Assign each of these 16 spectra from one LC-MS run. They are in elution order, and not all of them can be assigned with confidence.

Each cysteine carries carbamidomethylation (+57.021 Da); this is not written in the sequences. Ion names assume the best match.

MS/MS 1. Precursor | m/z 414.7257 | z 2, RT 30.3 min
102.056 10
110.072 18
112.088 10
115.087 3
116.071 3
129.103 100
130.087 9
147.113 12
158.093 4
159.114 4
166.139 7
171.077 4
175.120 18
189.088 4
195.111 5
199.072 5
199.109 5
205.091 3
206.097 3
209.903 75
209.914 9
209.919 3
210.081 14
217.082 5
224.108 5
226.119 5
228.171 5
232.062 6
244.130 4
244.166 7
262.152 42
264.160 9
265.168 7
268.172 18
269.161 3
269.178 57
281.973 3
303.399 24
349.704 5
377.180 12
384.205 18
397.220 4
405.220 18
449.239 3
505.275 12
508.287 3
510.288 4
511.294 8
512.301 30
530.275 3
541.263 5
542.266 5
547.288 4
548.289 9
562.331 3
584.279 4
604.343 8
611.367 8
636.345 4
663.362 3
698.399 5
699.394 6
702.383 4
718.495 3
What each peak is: none made
Ranking: no reliable match
Precursor neutral mass: 827.437 Da

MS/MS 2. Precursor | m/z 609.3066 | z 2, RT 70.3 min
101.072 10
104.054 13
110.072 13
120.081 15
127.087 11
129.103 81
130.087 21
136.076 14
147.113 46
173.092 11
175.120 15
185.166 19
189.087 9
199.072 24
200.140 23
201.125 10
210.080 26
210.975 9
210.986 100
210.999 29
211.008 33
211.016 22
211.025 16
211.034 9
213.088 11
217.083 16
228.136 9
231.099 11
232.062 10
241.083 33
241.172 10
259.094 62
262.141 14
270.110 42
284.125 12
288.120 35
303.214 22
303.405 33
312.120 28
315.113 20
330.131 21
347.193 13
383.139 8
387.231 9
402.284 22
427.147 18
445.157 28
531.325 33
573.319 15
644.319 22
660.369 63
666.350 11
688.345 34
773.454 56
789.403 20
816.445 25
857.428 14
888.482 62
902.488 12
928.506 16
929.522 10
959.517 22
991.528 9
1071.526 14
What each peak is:
129.103 y1-H2O
130.087 y1-NH3
147.113 y1
231.099 a2
241.083 b2-H2O
259.094 b2
270.110 internal TAD-H2O
288.120 internal TAD
303.214 y2
312.120 b3-H2O
330.131 b3
387.231 y6(2+)
402.284 y3
427.147 b4-H2O
445.157 b4
531.325 y4
660.369 y5
773.454 y6
888.482 y7
959.517 y8
Ranking:
#1 (fo)-ETADLEEVRK (prob. 75%)
#2 ET(fo)ADLEEVRK (prob. 10%)
Organism: Drosophila melanogaster
Precursor neutral mass: 1216.599 Da

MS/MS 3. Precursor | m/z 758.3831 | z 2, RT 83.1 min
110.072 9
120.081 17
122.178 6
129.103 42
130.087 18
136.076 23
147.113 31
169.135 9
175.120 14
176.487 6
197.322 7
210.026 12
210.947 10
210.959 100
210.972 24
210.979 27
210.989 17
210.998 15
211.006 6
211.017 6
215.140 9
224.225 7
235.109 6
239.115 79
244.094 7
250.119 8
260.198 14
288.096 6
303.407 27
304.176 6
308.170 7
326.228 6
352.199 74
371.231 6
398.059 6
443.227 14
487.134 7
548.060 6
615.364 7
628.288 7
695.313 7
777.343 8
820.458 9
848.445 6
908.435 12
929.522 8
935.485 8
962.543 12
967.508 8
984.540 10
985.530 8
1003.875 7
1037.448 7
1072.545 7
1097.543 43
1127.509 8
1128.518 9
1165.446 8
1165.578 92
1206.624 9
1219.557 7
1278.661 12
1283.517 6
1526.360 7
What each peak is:
110.072 immonium H
120.081 immonium F
129.103 y1-H2O
130.087 y1-NH3
147.113 y1
260.198 y2
371.231 y3-NH3
443.227 b4
628.288 b11(2+)
695.313 b6
820.458 y7
935.485 y8
1072.545 y9
1127.509 b10
1128.518 b10 M+1
Ranking:
#1 KAQDHDGIFDQLK selected as M+1 (prob. 90%)
Share of listed intensity explained: 20%
Precursor neutral mass: 1514.752 Da (M+1 peak)

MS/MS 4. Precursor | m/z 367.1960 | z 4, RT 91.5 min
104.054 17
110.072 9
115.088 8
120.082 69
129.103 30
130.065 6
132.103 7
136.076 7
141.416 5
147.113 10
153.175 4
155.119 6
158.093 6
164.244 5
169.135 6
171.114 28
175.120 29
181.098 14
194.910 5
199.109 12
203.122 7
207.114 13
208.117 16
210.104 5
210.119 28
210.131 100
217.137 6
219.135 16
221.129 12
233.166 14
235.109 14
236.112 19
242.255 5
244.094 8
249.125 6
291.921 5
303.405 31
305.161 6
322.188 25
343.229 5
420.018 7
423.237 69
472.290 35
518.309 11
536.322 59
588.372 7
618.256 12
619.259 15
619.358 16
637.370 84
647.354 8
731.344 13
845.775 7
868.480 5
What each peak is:
104.054 immonium M
120.082 immonium F
158.093 y1-NH3
171.114 internal PT-CO
175.120 y1
181.098 internal PT-H2O
199.109 internal PT
221.129 internal TF-CO
244.094 internal NE
249.125 internal TF
305.161 y2-NH3
322.188 y2
423.237 y3
518.309 y4-H2O
536.322 y4
619.358 y5-H2O
637.370 y5
731.344 b6
Ranking:
#1 IKNEMDPTLTFR selected as M+1 (prob. 99%)
Share of listed intensity explained: 50%
Precursor neutral mass: 1464.755 Da (M+1 peak)

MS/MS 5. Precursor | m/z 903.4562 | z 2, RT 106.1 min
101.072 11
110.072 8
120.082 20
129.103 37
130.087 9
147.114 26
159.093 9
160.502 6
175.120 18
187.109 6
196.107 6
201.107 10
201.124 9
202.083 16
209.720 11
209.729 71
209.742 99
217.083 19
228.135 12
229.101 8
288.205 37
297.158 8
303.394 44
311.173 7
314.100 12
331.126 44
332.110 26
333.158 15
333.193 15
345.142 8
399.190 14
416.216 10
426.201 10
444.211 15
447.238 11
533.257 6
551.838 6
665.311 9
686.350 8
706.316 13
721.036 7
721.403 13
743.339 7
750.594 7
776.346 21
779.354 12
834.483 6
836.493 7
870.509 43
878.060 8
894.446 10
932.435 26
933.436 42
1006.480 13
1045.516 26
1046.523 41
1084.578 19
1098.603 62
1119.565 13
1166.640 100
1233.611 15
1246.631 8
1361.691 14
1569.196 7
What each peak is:
129.103 y1-H2O
130.087 y1-NH3
147.114 y1
159.093 immonium W
202.083 b2
314.100 b3-NH3
331.126 b3
333.193 y2
416.216 a4
426.201 b4-H2O
444.211 b4
447.238 y3
665.311 y5
686.350 b6
779.354 y6
894.446 p-NH3(2+)
1006.480 y8
1119.565 y9
1233.611 y10
Ranking:
#1 SNELKNINLNSMNWK selected as M+1 (prob. 99%)
Share of listed intensity explained: 23%
Organism: Drosophila melanogaster
Precursor neutral mass: 1804.898 Da (M+1 peak)

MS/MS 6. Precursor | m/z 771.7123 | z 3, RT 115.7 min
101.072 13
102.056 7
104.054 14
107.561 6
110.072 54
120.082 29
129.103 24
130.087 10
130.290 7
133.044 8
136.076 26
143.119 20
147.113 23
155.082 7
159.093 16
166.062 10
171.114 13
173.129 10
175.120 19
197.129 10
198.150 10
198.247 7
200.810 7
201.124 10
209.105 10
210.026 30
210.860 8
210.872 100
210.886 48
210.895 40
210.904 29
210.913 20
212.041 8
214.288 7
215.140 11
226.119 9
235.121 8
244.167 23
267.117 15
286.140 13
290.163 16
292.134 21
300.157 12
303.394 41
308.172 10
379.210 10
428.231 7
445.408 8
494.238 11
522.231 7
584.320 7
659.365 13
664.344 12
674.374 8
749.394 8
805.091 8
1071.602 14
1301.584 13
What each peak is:
101.072 immonium Q
102.056 immonium E
110.072 immonium H
133.044 immonium C(cam)
143.119 a2
159.093 immonium W
171.114 b2
286.140 internal DAV
290.163 b3-H2O
292.134 y2
308.172 b3
379.210 b4
494.238 b5
664.344 b7
1301.584 y10
Ranking:
#1 GIHADAVIPHWCVLHEGQCL selected as M+1 (prob. 90%)
Share of listed intensity explained: 25%
Organism: Drosophila melanogaster
Precursor neutral mass: 2312.115 Da (M+1 peak)

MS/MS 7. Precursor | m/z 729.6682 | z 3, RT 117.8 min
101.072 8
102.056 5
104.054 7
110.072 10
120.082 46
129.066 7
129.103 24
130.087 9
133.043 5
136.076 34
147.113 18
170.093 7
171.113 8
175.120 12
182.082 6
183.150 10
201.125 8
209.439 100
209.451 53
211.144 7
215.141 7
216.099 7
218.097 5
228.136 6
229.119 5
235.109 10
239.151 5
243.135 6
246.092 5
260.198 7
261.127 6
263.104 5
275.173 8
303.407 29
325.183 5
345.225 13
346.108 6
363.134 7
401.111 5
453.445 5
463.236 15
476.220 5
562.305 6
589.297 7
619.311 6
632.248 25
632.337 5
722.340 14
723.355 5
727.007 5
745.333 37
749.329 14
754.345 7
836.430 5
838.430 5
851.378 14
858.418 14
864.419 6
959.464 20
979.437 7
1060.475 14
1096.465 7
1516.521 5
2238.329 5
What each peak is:
101.072 immonium Q
102.056 immonium E
104.054 immonium M
120.082 immonium F
129.103 y1-H2O
130.087 y1-NH3
133.043 immonium C(cam)
147.113 y1
275.173 y2
463.236 y4
562.305 y5
632.248 b5
722.340 y6
745.333 b6
851.378 y7
858.418 b7
979.437 y8
1060.475 b9
Ranking:
#1 RECADLISDFQECVGMQK selected as M+1 (prob. 99%)
Share of listed intensity explained: 35%
Organism: Drosophila melanogaster
Precursor neutral mass: 2185.983 Da (M+1 peak)

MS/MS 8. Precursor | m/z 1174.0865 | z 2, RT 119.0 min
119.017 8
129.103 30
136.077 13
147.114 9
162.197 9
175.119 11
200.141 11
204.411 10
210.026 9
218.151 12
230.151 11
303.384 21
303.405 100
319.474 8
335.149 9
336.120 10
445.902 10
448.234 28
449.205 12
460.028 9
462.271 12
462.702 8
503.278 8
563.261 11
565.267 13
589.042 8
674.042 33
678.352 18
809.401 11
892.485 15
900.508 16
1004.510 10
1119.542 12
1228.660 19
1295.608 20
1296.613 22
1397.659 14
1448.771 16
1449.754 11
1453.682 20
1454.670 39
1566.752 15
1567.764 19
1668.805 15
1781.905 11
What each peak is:
136.077 immonium Y
175.119 y1
230.151 b2
335.149 y2
336.120 internal DGY
448.234 y3
449.205 internal DGYL
563.261 y4
565.267 b5
678.352 b6
809.401 y6
892.485 b8
1295.608 y11
1296.613 y11 M+1
1453.682 y13
1566.752 y14
1567.764 y14 M+1
Ranking:
#1 TKDGYLTLGTGSDVQFVDLCR selected as M+2 (prob. 95%)
Share of listed intensity explained: 35%
Organism: Drosophila melanogaster
Precursor neutral mass: 2346.158 Da (M+2 peak)

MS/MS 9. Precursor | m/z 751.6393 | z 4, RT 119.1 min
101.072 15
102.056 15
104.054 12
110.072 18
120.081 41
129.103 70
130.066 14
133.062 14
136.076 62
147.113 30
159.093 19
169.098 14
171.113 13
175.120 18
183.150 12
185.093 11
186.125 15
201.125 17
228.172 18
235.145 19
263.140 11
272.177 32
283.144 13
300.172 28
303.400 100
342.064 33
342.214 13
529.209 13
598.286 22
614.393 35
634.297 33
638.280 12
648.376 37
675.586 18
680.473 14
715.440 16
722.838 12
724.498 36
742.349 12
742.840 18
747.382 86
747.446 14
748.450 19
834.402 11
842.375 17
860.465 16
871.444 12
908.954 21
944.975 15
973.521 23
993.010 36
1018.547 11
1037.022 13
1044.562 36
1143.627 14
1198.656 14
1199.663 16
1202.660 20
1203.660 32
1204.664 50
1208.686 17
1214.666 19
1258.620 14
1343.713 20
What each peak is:
102.056 a1
104.054 immonium M
110.072 immonium H
129.103 y1-H2O
147.113 y1
283.144 internal PAGG
529.209 internal PAGGMD
614.393 y5
634.297 b6
715.440 y6
747.382 b7
860.465 b8
871.444 y16-H2O(2+)
908.954 y17(2+)
973.521 y8
993.010 y19(2+)
1018.547 b10
1044.562 y9
1143.627 y10
1214.666 y11
1343.713 y12
Ranking:
#1 EHNGPVLIASPAGGMDIEAVAEETPEKIK selected as M+1 (prob. 90%)
Share of listed intensity explained: 37%
Precursor neutral mass: 3002.528 Da (M+1 peak)

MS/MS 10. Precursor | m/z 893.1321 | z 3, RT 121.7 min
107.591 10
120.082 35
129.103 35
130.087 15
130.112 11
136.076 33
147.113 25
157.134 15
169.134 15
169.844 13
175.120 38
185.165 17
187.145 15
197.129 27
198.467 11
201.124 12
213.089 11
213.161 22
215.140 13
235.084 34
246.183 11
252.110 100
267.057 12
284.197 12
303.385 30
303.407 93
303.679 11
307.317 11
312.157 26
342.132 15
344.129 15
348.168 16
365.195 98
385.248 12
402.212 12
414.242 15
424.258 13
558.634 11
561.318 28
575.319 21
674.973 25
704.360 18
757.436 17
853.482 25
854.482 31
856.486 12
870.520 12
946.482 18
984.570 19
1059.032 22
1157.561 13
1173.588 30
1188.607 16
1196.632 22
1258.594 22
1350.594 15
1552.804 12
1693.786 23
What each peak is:
129.103 y1-H2O
130.087 y1-NH3
136.076 immonium Y
147.113 y1
235.084 b2-NH3
252.110 b2
342.132 internal PED
348.168 b3-NH3
365.195 b3
424.258 internal PVIN
561.318 b5
575.319 y6
704.360 y7
757.436 b7
853.482 b8-NH3
854.482 b8-NH3 M+1
870.520 b8
946.482 y9
984.570 b9
1188.607 y11
Ranking:
#1 NHLPVPVINPEDYELEIEGGAKDK selected as M+1 (prob. 90%)
Share of listed intensity explained: 44%
Organism: Drosophila melanogaster
Precursor neutral mass: 2676.374 Da (M+1 peak)

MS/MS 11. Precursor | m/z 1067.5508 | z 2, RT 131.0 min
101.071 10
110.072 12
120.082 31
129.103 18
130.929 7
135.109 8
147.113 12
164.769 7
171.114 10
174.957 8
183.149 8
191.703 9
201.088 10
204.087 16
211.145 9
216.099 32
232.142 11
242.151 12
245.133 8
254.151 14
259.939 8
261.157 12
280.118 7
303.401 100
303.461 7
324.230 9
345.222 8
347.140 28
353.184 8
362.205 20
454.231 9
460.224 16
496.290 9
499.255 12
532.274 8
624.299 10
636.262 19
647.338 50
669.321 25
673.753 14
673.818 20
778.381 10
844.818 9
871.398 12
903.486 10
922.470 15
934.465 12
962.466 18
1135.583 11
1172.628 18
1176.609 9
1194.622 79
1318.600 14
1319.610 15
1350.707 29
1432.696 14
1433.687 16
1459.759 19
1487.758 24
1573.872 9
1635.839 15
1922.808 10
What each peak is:
101.071 a2
129.103 y1-H2O
147.113 y1
254.151 internal GVP
261.157 y2
324.230 internal PII
362.205 y3
499.255 b6
532.274 y5-H2O
636.262 b7
647.338 y6
778.381 y7
903.486 y18(2+)
934.465 a11
962.466 b11
1172.628 y11
1459.759 a16
1487.758 b16
1635.839 y16
Ranking:
#1 GAAEGLDGLGVPIIAMPSTTNK and a sodium ion in place of a proton (+21.982 Da), position not fixed by the fragments (prob. 40%)
Precursor neutral mass: 2133.087 Da

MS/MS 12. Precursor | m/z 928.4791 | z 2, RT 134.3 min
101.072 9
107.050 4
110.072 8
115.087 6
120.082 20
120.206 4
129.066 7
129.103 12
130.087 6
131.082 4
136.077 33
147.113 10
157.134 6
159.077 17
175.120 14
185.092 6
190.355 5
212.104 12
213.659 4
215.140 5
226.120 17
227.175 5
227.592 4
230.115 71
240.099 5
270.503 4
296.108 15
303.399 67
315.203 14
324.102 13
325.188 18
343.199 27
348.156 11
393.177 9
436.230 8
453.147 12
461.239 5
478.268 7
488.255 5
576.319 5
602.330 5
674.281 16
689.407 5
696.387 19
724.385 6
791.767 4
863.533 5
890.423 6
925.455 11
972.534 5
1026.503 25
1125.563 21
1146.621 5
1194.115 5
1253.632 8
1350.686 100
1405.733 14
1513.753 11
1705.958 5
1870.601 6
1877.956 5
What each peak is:
101.072 immonium Q
120.082 immonium F
131.082 a2
136.077 immonium Y
159.077 b2
175.120 y1
212.104 b3-H2O
226.120 internal PQ
230.115 b3
315.203 a4
325.188 b4-H2O
343.199 b4
436.230 y3
488.255 b5-H2O
696.387 y5
925.455 y7
1026.503 y8
1125.563 y9
1253.632 y10
1350.686 y11
1513.753 y12
Ranking:
#1 SAALYPQVTNDFLNFR (prob. 99%)
Share of listed intensity explained: 58%
Precursor neutral mass: 1854.944 Da

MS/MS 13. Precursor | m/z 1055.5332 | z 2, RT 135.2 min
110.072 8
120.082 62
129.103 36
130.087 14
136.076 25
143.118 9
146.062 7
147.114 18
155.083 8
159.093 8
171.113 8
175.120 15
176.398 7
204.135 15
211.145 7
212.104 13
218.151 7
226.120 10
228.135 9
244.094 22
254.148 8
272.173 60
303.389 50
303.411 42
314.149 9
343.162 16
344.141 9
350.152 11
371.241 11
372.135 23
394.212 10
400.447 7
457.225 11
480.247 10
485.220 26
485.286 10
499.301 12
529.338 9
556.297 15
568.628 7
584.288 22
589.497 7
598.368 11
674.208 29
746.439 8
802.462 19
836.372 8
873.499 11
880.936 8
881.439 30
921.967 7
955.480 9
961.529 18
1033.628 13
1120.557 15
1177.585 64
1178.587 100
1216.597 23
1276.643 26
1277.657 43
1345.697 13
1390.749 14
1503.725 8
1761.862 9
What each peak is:
120.082 immonium F
175.120 y1
212.104 internal PGG
272.173 y2
371.241 y3
372.135 internal PGGC
485.220 internal PGGCL
485.286 y4
584.288 internal PGGCLV
598.368 y5
802.462 y7
873.499 y8
880.936 y17(2+)
881.439 y17(2+) M+1
1120.557 y10
1177.585 y11
1178.587 y11 M+1
1276.643 y12
1277.657 y12 M+1
Ranking:
#1 LSFPGGCLVGCSAGFLNVPR selected as M+2 (prob. 99%)
Share of listed intensity explained: 48%
Organism: Drosophila melanogaster
Precursor neutral mass: 2109.052 Da (M+2 peak)

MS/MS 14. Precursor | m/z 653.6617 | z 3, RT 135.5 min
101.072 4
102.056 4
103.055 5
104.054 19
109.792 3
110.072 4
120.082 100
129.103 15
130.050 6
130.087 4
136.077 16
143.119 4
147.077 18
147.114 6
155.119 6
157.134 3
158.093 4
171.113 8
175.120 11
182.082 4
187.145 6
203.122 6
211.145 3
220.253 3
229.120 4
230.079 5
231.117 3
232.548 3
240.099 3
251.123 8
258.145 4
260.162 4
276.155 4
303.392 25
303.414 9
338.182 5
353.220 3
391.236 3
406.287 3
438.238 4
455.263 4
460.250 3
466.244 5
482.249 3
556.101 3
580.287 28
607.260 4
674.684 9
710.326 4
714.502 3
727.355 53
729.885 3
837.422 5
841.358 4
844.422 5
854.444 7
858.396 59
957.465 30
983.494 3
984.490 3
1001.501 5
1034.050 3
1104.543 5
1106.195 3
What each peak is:
101.072 immonium Q
104.054 immonium M
120.082 immonium F
136.077 immonium Y
143.119 a2
158.093 y1-NH3
171.113 b2
175.120 y1
203.122 internal VM-CO
229.120 internal ID
230.079 internal DN
231.117 internal VM
338.182 y2
438.238 b5-NH3
455.263 b5
466.244 y3
580.287 y4
710.326 y5-NH3
727.355 y5
837.422 b9-NH3
854.444 b9
858.396 y6
957.465 y7
983.494 b10-H2O
984.490 b10-NH3
1001.501 b10
1104.543 y8
Ranking:
#1 IGLNGIDNGFVMFNQYR selected as M+1 (prob. 99%)
Share of listed intensity explained: 67%
Organism: Drosophila melanogaster
Precursor neutral mass: 1957.963 Da (M+1 peak)

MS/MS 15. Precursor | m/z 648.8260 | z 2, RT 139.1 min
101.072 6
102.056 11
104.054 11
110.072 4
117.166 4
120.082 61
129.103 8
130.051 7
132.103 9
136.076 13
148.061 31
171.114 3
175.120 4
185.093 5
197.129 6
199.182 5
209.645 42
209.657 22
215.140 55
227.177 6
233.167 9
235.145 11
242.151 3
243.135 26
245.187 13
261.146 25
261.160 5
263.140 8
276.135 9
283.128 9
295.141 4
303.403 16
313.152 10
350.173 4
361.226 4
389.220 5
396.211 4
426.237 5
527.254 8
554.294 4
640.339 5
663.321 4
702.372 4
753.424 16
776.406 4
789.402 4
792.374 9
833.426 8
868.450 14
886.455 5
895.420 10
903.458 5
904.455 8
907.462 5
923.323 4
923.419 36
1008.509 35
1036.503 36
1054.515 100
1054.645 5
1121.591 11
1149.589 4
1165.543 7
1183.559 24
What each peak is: none made
Ranking: unidentified
Precursor neutral mass: 1295.637 Da

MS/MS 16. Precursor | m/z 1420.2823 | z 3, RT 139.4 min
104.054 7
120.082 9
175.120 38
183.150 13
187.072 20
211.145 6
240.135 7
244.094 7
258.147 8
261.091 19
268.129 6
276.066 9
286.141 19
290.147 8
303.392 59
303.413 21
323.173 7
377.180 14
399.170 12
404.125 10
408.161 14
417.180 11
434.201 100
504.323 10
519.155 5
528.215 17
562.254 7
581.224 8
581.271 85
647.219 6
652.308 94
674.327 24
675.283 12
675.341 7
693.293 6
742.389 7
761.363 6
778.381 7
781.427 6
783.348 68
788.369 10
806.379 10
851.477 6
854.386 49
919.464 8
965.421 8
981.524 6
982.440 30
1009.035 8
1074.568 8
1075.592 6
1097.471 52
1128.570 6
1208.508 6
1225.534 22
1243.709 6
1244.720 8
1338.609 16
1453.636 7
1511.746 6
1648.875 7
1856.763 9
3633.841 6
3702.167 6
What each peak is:
104.054 immonium M
120.082 immonium F
175.120 y1
183.150 internal PL-CO
187.072 b2
211.145 internal PL
244.094 internal DQ
258.147 a3
261.091 internal ME
268.129 b3-H2O
276.066 internal DC
286.141 b3
290.147 y2
377.180 y3
399.170 b4-H2O
404.125 internal CDQ
408.161 internal MEF
417.180 b4
434.201 y4
528.215 b5-H2O
581.271 y5
652.308 y6
675.283 b6-H2O
693.293 b6
778.381 a7
783.348 y7
788.369 b7-H2O
806.379 b7
854.386 y8
919.464 b8
965.421 y9-NH3
982.440 y9
1097.471 y10
1208.508 y11-NH3
1225.534 y11
1338.609 y12
1453.636 y13
1511.746 b13
1856.763 y17
Ranking:
#1 EGVMEFLLMNHPLDCPICDQGGECDLQDQAMAFGSDR selected as M+3 (prob. 95%)
Share of listed intensity explained: 77%
Precursor neutral mass: 4257.825 Da (M+3 peak)

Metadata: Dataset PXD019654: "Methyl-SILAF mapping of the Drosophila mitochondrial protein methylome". The sample comes from Drosophila melanogaster. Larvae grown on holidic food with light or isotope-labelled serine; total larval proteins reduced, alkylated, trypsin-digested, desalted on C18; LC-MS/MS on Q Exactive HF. The peptides come from proteins digested with trypsin. Ions fragmented via HCD.